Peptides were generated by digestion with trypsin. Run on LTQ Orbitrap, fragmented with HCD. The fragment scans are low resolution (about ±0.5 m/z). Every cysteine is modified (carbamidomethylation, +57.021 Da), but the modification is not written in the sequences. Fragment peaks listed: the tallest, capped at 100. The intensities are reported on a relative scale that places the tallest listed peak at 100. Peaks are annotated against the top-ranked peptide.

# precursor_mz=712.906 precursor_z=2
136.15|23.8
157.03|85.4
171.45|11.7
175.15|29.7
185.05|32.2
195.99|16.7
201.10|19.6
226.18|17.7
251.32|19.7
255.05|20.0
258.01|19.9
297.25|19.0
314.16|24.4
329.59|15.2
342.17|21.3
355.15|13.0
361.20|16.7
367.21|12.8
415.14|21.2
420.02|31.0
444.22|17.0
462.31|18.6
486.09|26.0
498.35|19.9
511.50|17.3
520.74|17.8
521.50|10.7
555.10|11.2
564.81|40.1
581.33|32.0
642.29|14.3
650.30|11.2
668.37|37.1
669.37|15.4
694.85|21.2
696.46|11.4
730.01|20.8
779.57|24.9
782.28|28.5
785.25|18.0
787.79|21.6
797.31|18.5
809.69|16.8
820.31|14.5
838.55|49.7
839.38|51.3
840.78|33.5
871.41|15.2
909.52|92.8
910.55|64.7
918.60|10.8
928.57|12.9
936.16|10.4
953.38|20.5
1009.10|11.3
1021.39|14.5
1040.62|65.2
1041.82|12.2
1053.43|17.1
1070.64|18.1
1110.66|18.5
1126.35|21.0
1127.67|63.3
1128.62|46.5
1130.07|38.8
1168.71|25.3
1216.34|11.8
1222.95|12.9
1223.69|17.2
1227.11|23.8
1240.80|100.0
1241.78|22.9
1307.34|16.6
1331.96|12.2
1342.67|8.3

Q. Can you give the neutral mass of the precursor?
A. From (m/z − 1.00728) × 2 we get 1423.797 Da.

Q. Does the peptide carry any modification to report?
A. None.

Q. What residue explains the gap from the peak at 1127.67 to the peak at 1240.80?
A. Difference 113.13, in line with leucine or isoleucine (L/I) (residue mass 113.08).

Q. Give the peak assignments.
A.
- y1 +R, 175.15
- y4 +GVI, 444.22
- y5 +H, 581.33
- y6 +S, 668.37
- y8 +GL, 838.55
- y8^2, 420.02
- y9 +A, 909.52
- y10 +M, 1040.62
- y11 +S, 1127.67
- y12 +L, 1240.80
- b2 +AI, 185.05
- y12-NH3, 1223.69
- b4-H2O, 367.21
- b5-H2O, 498.35
- a2 or y1-H2O, 157.03
- y6 isotope, 669.37
- y9 isotope, 910.55
- y10 isotope, 1041.82
- y11 isotope, 1128.62
- y12 isotope, 1241.78

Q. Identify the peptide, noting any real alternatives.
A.
1. AILSMAGLSHGVIR: very high

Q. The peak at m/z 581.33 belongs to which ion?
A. m/z 581.33 is labelled y5, which refers to the last 5 residues (HGVIR), charge 1+.